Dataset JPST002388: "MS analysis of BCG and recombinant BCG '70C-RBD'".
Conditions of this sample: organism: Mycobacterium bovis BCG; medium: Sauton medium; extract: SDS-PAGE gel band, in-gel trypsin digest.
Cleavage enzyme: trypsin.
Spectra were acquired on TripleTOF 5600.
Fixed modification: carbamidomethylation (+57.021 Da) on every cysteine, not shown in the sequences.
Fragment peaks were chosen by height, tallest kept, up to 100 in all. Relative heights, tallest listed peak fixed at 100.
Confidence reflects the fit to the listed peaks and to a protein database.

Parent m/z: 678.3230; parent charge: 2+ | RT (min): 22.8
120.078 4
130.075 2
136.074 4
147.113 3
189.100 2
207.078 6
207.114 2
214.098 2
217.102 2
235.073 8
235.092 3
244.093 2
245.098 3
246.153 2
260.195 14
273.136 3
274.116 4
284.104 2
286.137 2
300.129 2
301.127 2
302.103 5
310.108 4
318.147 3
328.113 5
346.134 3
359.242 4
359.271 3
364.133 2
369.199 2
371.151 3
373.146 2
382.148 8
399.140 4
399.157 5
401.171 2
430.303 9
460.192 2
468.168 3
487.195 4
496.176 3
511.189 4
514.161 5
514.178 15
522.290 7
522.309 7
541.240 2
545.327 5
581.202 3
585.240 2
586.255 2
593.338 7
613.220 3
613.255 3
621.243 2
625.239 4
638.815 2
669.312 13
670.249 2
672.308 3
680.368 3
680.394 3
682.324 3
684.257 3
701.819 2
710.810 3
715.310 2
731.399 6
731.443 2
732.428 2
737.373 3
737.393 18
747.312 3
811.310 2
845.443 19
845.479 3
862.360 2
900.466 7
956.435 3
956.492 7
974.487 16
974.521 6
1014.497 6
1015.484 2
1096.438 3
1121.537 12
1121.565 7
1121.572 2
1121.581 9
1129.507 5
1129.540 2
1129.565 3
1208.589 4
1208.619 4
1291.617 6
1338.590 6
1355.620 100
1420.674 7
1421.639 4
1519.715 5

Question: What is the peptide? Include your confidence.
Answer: M[+15.9949]SFENWDAVLK (confidence 0.90)

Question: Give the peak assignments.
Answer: 120.078 -> imm(F), 147.113 -> y1+, 207.078 -> a2+, 235.073 -> b2+, 260.195 -> y2+, 286.137 -> int DAV, 318.147 -> b3-CH4SO+, 359.271 -> y3+, 364.133 -> b3-H2O+, 382.148 -> b3+, 430.303 -> y4+, 487.195 -> int NWDA, 511.189 -> b4+, 545.327 -> y5+, 625.239 -> b5+, 669.312 -> precursor-H2O++, 731.399 -> y6+, 747.312 -> b6-CH4SO+, 811.310 -> b6+, 845.443 -> y7+, 956.492 -> y8-H2O+, 974.487 -> y8+, 1096.438 -> b9+, 1121.565 -> y9+, 1208.589 -> y10+